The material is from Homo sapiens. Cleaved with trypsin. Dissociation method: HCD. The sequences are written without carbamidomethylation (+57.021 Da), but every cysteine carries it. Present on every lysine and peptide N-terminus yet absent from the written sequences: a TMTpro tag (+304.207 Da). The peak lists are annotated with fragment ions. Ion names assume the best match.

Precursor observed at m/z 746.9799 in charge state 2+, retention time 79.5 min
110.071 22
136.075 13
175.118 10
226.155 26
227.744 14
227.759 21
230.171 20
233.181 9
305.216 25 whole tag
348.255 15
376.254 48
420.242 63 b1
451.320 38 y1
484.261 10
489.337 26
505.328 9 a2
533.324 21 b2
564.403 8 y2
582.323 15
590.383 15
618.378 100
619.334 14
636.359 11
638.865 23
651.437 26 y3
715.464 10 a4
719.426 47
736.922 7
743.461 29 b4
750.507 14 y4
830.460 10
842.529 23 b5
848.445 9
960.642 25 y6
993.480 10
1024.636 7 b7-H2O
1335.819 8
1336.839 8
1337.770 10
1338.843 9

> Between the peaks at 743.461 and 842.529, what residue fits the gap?
A residue mass of 99.068, that of valine (V), matches the observed gap of 99.068.

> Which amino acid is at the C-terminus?
Lysine, K.

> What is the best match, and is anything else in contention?
DLPLVSIK, probability 0.90

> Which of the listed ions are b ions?
b1, b2, b4 and b5.

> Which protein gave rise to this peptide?
Centrosomal protein of 78 kDa (CEP78, Q5JTW2), residues 67 to 74.

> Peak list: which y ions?
y1, y2, y3, y4 and y6.

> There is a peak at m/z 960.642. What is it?
The m/z 960.642 peak is y6, meaning the last 6 residues (PLVSIK), charge 1+.